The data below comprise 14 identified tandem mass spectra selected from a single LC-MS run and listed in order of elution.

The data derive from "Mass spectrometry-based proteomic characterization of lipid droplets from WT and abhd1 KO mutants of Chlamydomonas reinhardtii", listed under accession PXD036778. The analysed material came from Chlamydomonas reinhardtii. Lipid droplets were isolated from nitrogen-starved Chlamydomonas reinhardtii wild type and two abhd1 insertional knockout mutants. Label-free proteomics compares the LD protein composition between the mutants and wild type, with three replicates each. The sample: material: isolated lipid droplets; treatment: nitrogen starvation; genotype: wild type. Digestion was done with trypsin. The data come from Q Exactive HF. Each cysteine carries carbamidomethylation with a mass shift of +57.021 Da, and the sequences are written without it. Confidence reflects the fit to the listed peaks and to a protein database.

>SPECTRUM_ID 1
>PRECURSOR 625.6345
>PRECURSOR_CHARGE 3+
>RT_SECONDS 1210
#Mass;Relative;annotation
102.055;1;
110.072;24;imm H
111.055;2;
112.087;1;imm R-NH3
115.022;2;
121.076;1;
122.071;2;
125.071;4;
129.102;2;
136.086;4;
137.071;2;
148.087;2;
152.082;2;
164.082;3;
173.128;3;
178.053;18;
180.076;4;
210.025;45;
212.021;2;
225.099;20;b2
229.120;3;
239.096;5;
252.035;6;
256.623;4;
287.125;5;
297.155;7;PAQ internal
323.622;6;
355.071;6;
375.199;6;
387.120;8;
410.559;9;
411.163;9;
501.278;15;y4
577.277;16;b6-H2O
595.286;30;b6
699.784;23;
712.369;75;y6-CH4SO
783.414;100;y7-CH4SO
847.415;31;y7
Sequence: HSLDAAPAQHAM[Oxidation]QPQTR 90%
Mods: oxidation on M12
Elemental formula: C77H123N27O26S
Theoretical neutral mass: 1873.8853 Da
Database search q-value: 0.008
Protein's organism: Chlamydomonas reinhardtii
Stretches of unproven order: H1-S2, L3-A6, P7-H10, A11-Q13, P14-R17

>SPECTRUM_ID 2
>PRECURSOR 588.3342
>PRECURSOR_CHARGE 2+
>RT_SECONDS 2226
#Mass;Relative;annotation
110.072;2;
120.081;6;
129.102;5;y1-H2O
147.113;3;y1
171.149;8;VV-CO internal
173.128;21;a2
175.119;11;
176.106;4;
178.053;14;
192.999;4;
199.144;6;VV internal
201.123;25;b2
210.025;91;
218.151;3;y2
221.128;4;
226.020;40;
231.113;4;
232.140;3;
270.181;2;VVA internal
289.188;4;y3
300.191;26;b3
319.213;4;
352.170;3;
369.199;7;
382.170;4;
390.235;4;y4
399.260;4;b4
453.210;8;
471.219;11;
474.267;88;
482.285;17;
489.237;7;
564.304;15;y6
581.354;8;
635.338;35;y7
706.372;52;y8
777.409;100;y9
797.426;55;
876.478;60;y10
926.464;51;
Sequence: SIVVAAASSTAAK 99%
Mods: none
Elemental formula: C50H90N14O18
Theoretical neutral mass: 1174.6558 Da
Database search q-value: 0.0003
Stretches of unproven order: S1-I2
Likely co-fragmented peptide: FTESEVIHGR, 2+, precursor 587.80. Ions: y1 175.119, y2 232.140, y3 369.199, y4 482.285, y5 581.354, y7 797.426, y8 926.464

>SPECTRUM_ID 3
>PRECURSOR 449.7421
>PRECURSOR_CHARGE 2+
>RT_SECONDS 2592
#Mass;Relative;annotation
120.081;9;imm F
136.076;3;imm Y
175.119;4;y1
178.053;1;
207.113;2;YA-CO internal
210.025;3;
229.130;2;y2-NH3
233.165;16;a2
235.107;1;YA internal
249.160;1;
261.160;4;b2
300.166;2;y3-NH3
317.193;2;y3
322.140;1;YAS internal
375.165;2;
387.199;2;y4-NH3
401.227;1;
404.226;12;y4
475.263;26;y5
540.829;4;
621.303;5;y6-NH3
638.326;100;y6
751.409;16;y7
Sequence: FLYASAAR 99%
Mods: none
Elemental formula: C42H63N11O11
Theoretical neutral mass: 897.4709 Da
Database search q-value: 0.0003
Stretches of unproven order: none

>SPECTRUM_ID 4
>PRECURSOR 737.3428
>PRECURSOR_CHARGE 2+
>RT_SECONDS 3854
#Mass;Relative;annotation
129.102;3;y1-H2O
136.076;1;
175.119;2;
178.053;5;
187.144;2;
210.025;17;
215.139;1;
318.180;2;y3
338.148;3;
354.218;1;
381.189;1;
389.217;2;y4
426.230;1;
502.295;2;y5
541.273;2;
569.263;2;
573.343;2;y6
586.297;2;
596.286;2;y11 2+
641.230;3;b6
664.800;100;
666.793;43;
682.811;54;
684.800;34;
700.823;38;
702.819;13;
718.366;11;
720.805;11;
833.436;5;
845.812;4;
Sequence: [Gln->pyro-Glu]-QGNPNM[Oxidation]IM[Oxidation]ALAGNK 90%
Mods: cyclisation to pyroglutamate on the N-terminus, oxidation on M6 and oxidation on M8
Elemental formula: C60H100N18O21S2
Theoretical neutral mass: 1472.6752 Da
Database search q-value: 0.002
Protein's organism: Chlamydomonas reinhardtii
Stretches of unproven order: Q1-N3, P4-M6, I7-M8, G12-K14

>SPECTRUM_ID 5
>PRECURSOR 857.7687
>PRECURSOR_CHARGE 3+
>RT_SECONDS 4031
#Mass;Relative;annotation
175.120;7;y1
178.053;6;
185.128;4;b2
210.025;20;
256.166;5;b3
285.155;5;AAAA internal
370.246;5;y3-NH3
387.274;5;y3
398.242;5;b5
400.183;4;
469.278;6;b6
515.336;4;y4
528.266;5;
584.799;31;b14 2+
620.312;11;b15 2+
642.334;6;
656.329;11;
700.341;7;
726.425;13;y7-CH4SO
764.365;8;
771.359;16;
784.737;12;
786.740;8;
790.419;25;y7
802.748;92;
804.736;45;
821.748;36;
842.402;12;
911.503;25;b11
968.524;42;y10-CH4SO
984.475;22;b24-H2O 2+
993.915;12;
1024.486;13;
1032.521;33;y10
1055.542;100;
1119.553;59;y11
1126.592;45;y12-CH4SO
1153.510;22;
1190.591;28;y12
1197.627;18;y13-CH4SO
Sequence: LAAAAAEGGKAAADAAAASGGQGM[Oxidation]AQLVR 99%
Mods: oxidation on M24
Elemental formula: C105H179N35O38S
Theoretical neutral mass: 2570.2871 Da
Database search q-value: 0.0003
Protein's organism: Chlamydomonas reinhardtii
Stretches of unproven order: L1-A2, E7-A11, A12-D14, G20-Q22, G23-A25, L27-V28

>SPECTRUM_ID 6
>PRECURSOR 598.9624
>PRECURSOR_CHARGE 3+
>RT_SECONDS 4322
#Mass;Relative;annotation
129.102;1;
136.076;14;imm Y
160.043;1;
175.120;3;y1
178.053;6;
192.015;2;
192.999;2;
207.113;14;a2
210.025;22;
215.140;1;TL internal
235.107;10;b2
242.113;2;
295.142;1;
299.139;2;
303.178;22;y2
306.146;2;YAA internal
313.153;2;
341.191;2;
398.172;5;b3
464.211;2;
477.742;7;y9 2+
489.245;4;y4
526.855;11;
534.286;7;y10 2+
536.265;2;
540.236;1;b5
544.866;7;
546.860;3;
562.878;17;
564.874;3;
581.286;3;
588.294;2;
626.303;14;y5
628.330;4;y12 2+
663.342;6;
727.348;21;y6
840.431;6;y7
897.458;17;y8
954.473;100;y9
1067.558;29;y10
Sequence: AYYAASTLGGLTHADQR 99%
Mods: none
Elemental formula: C78H119N23O26
Theoretical neutral mass: 1793.8697 Da
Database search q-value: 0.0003
Protein's organism: Chlamydomonas reinhardtii
Stretches of unproven order: A1-Y2, S6-T7, A14-D15

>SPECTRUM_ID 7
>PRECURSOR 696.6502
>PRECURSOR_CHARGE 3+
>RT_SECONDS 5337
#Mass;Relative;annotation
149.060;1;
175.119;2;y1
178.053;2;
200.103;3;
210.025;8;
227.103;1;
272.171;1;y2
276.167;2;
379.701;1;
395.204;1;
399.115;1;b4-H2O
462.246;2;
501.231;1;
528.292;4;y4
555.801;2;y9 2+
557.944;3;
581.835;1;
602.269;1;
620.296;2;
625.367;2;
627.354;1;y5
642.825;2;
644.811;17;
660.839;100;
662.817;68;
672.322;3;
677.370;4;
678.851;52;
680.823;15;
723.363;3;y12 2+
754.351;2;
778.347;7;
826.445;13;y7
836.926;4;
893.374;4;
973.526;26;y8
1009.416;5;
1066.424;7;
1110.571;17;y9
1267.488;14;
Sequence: [Acetyl]-SGDDPETSFHFQAVQQPR 90%
Mods: acetylation on the N-terminus
Elemental formula: C90H130N26O32
Theoretical neutral mass: 2086.9344 Da
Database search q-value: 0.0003
Protein's organism: Chlamydomonas reinhardtii
Stretches of unproven order: S1-E6, T7-F9, Q12-A13

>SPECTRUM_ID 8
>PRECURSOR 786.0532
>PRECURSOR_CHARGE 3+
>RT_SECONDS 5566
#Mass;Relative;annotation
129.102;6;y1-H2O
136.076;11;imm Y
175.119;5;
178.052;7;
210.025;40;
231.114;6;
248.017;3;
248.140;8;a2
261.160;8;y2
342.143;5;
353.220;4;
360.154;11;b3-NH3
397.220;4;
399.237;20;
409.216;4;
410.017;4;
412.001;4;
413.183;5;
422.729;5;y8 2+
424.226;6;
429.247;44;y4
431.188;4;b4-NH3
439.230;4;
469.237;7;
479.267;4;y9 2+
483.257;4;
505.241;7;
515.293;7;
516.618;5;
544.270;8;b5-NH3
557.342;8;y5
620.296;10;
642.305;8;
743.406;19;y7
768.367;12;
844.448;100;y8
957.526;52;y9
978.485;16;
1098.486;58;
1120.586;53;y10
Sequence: QFTALQEETGMYITGEKPANK 90%
Mods: none
Elemental formula: C103H162N26O35S
Theoretical neutral mass: 2355.1417 Da
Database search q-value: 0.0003
Protein's organism: Chlamydomonas reinhardtii
Stretches of unproven order: Q1-M11, G15-E16, P18-A19, N20-K21

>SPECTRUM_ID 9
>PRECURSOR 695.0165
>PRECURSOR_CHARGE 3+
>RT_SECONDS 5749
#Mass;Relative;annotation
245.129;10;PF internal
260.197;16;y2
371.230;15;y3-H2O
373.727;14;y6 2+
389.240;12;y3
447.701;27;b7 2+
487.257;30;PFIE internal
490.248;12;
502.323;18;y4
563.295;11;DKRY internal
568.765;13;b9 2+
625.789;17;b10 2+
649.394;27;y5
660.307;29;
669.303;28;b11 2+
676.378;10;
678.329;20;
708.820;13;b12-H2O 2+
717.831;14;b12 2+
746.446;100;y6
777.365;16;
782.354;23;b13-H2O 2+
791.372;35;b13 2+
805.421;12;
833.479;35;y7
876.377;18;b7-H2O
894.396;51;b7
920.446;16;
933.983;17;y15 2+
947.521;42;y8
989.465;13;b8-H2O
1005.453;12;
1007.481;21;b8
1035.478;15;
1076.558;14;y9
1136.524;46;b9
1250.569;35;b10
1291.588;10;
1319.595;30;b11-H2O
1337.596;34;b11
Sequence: TDDKRYDLENSPFIELK 99%
Mods: none
Elemental formula: C92H143N23O32
Theoretical neutral mass: 2082.0269 Da
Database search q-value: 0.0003
Protein's organism: Chlamydomonas reinhardtii
Stretches of unproven order: T1-D2, D3-D7, L16-K17

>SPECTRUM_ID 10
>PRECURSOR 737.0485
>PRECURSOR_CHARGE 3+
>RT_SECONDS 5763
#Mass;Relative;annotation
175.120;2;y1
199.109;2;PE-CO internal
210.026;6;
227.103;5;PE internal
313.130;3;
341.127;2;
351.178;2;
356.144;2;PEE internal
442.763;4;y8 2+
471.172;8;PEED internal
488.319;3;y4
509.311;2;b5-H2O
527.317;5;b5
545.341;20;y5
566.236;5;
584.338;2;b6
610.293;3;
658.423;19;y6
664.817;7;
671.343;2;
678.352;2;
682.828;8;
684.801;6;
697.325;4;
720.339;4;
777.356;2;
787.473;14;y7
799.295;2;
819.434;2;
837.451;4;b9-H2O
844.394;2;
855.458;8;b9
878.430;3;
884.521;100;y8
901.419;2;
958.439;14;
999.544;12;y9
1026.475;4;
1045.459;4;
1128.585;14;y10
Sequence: ALDKVGPSSPEEDPEIGSILR 99%
Mods: none
Elemental formula: C95H157N25O35
Theoretical neutral mass: 2208.1274 Da
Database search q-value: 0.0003
Protein's organism: Chlamydomonas reinhardtii
Stretches of unproven order: A1-V5, P7-S9, P10-E11, S18-L20

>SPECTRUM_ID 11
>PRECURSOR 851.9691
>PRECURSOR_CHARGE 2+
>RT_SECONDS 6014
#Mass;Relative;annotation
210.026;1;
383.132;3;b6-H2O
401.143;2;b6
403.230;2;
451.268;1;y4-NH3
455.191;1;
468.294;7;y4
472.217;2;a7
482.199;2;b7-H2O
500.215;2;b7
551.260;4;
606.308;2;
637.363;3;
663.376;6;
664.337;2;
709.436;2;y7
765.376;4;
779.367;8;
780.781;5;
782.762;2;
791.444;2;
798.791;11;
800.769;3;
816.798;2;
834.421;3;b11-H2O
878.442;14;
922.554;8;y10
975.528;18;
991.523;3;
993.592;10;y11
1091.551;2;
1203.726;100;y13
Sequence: GGGGGDVPLAAAAAAVPPVR 90%
Mods: none
Elemental formula: C74H123N23O23
Theoretical neutral mass: 1701.9162 Da
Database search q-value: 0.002
Protein's organism: Chlamydomonas reinhardtii
Stretches of unproven order: G1-D6, P8-L9, A14-V16, P17-R20

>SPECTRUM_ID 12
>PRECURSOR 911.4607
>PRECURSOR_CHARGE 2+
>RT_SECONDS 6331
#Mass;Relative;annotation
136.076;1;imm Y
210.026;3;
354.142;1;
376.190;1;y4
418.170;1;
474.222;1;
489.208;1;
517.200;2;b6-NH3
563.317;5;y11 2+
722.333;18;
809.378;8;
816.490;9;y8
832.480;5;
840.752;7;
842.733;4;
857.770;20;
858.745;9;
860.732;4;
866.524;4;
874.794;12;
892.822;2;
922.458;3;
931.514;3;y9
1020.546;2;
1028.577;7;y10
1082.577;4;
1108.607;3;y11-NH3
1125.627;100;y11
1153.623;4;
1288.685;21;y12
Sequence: YANGGAYPPDLTLISGGR 90%
Mods: none
Elemental formula: C81H124N22O26
Theoretical neutral mass: 1820.9057 Da
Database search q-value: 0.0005
Protein's organism: Chlamydomonas reinhardtii
Stretches of unproven order: Y1-A6, L11-I14, S15-R18

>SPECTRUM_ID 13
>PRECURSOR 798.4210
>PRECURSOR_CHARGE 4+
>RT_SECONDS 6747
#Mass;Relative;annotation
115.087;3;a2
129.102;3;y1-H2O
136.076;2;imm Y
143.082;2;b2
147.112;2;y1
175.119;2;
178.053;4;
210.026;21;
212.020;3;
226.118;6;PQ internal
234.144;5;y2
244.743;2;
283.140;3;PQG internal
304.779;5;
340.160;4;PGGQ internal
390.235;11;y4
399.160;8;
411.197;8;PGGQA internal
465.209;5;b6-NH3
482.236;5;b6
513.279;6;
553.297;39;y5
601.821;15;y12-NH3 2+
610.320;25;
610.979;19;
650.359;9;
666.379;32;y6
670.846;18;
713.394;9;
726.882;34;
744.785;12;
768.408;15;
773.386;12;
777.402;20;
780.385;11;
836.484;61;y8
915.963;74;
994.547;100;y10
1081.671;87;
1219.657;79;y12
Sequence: AAPGGQAAQVGLVSHHITFEPQGTGILYGVSK 90%
Mods: none
Elemental formula: C143H224N40O43
Theoretical neutral mass: 3189.6571 Da
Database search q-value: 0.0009
Protein's organism: Chlamydomonas reinhardtii
Stretches of unproven order: P3-Q6, A7-E20, P21-Q22, G23-T24, G25-I26, G29-V30

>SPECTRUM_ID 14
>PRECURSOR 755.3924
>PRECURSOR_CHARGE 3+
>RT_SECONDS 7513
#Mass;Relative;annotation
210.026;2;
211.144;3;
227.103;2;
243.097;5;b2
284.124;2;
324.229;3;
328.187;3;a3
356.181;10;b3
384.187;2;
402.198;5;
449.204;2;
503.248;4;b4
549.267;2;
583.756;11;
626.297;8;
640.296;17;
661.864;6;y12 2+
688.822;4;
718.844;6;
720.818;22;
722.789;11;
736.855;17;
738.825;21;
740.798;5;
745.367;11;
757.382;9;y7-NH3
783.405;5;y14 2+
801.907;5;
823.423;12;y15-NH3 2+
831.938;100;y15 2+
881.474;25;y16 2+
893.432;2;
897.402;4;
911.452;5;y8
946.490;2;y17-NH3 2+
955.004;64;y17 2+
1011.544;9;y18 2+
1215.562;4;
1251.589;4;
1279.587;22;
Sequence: [Acetyl]-AEIFVPNEAALRHNLAEATR 90%
Mods: acetylation on the N-terminus
Elemental formula: C99H158N30O31
Theoretical neutral mass: 2263.1709 Da
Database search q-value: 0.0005
Protein's organism: Chlamydomonas reinhardtii
Stretches of unproven order: A1-E2, N7-E8, A9-R12, H13-R20